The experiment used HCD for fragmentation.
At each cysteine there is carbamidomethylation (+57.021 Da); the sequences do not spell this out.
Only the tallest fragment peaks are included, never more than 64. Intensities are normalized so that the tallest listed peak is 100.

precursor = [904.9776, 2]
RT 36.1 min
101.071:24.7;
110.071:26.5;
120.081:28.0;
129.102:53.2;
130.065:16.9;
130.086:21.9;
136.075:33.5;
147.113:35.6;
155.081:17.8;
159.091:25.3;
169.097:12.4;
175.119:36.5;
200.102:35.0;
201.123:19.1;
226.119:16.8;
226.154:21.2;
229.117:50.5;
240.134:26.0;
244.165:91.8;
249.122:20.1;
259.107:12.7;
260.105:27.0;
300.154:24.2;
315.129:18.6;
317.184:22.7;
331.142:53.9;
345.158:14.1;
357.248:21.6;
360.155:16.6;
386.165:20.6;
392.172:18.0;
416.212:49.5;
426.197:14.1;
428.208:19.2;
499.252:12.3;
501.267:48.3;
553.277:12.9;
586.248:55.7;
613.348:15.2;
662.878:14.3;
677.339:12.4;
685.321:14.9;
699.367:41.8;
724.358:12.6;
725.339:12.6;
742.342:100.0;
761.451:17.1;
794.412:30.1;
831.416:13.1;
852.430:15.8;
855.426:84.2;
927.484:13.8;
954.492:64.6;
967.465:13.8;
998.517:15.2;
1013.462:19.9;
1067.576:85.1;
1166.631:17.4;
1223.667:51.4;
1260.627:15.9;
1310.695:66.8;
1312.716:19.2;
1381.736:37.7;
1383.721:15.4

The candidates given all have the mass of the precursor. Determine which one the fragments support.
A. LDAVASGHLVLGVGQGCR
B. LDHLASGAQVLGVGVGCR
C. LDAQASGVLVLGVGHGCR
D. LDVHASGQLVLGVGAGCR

Choice C, LDAQASGVLVLGVGHGCR. b and y ion matches: 4 for A, 3 for B, 16 for C and 3 for D.

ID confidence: 0.99
Assigned peaks: Q immonium = 101.07 | H immonium = 110.07 | y(1) = 175.12 | AQ internal = 200.10 | a(2) = 201.12 | b(2) = 229.12 | b(3) = 300.15 | DAQ internal = 315.13 | DAQA internal = 386.17 | y(3) = 392.17 | b(4) = 428.21 | b(5) = 499.25 | y(5) = 586.25 | y(6) = 685.32 | b(8)-H2O = 724.36 | b(8)-NH3 = 725.34 | y(7) = 742.34 | y(8) = 855.43 | y(9) = 954.49 | y(10) = 1067.58 | y(11) = 1166.63 | y(12) = 1223.67 | y(13) = 1310.70 | y(14) = 1381.74